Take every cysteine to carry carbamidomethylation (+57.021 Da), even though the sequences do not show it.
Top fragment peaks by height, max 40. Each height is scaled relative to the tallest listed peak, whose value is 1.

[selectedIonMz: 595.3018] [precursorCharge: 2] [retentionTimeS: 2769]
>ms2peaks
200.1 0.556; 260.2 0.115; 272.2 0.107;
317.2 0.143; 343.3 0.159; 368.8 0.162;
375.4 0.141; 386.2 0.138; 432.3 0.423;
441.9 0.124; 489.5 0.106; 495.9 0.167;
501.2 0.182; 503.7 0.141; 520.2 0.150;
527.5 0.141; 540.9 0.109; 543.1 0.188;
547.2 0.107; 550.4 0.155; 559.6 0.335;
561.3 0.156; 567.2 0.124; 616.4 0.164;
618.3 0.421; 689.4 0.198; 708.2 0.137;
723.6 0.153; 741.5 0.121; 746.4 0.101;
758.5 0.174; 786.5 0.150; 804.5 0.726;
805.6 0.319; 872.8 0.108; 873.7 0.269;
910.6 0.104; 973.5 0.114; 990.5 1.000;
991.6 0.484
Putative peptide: AKWDAWN(+0.98)GLK
Confidence in the match: high, 98%
Lower-ranked matches: none close
Formula: C56H80N14O15
Monoisotopic mass: 1188.5928 Da
Error: -3.1 ppm
Observed mass: 1188.589 Da
Order not fixed by the main ion series: L9-K10
Annotation: y2 (260.2); y3 (317.2); y4 (432.3); y5 (618.3); y6 (689.4); y7 (804.5); y8 (990.5); y8^2 (495.9); y9^2 (559.6); b2 (200.1); b3 (386.2); b4 (501.2); b6 (758.5); y8-17 (973.5); y7 M+1 (805.6); y8 M+1 (991.6)

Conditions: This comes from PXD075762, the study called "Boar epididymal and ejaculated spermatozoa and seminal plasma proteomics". The sample comes from Sus scrofa domesticus. Protease for the digest: trypsin. MS/MS on LTQ Orbitrap Velos, fragmentation by CID. MS2 resolution: low (0.5 m/z tolerance).